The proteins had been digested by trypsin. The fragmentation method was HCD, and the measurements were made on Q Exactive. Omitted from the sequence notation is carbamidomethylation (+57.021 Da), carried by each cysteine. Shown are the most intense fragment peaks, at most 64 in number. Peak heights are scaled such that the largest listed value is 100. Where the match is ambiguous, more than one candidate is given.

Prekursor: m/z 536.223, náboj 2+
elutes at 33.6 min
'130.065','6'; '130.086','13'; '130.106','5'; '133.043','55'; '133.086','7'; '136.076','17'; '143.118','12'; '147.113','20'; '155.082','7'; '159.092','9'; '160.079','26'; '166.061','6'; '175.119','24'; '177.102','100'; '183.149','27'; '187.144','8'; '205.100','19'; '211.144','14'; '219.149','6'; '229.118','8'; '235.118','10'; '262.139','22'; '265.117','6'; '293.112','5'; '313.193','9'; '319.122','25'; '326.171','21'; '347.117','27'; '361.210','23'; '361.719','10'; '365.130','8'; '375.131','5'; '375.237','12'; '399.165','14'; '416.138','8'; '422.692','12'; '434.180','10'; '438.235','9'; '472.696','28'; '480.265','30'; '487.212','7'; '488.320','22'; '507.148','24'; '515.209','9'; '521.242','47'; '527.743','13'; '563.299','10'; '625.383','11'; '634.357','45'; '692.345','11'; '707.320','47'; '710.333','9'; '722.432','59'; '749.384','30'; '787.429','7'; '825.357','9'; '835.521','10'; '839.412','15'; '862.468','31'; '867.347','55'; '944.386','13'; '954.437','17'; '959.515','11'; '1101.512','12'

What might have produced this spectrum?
{"GFCWCVDK": "very strong"}

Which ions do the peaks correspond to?
mz,ion
130.086,y1-NH3
133.043,immonium C(cam)
147.113,y1
159.092,immonium W
177.102,a2
205.100,b2
262.139,y2
347.117,b3-H2O
361.210,y3
365.130,b3
434.180,y6++
507.148,internal-CWC
521.242,y4
707.320,y5
867.347,y6